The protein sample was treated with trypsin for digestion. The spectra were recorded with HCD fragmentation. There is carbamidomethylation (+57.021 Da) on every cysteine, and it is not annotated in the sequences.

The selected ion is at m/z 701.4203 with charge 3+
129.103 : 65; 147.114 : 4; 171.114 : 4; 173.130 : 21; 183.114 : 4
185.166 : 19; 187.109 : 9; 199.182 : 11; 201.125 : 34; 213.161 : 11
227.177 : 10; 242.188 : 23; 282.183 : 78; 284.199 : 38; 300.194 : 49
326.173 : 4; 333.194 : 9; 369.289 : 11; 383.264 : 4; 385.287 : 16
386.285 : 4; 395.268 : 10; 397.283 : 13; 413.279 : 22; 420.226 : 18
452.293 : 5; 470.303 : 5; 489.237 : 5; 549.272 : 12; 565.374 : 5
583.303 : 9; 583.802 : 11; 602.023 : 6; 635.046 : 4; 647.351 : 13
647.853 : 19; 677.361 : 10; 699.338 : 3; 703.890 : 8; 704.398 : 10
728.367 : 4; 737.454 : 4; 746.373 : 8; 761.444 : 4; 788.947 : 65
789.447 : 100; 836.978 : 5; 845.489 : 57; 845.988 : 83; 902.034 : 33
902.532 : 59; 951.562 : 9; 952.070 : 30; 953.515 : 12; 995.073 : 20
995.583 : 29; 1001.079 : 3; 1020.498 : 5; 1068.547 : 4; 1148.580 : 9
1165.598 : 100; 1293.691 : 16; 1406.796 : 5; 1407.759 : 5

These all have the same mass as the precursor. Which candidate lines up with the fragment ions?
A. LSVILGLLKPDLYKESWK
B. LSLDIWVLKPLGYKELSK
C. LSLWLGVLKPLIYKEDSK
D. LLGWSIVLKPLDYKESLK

The answer is LSVILGLLKPDLYKESWK, option A. In terms of matched b and y ions, the counts are 20 for A, 4 for B, 4 for C and 4 for D.

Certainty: 99%
Marked peaks: 147.114 = y(1), 333.194 = y(2), 420.226 = y(3), 549.272 = y(4), 677.361 = y(5), 953.515 = y(7), 1068.547 = y(8), 1165.598 = y(9), 583.303 = y(9)^2+, 1293.691 = y(10), 647.351 = y(10)^2+, 703.890 = y(11)^2+, 788.947 = y(13)^2+, 845.489 = y(14)^2+, 902.034 = y(15)^2+, 951.562 = y(16)^2+, 995.073 = y(17)^2+, 201.125 = b(2), 300.194 = b(3), 413.279 = b(4), 129.103 = y(1)-H2O, 1148.580 = y(9)-NH3, 836.978 = y(14)-NH3^2+, 183.114 = b(2)-H2O, 282.183 = b(3)-H2O, 395.268 = b(4)-H2O, 565.374 = b(6)-H2O, 173.130 = a(2), 385.287 = a(4), 171.114 = int. LG, 185.166 = int. VI-CO, 187.109 = int. SV, 199.182 = int. IL-CO, 213.161 = int. VI, 227.177 = int. IL, 242.188 = int. LK, 284.199 = int. ILG, 326.173 = int. PDL, 397.283 = int. ILGL, 489.237 = int. PDLY, 746.373 = int. PDLYKE, 583.802 = y(9)^2+ M+1, 647.853 = y(10)^2+ M+1, 704.398 = y(11)^2+ M+1, 789.447 = y(13)^2+ M+1, 845.988 = y(14)^2+ M+1, 902.532 = y(15)^2+ M+1, 995.583 = y(17)^2+ M+1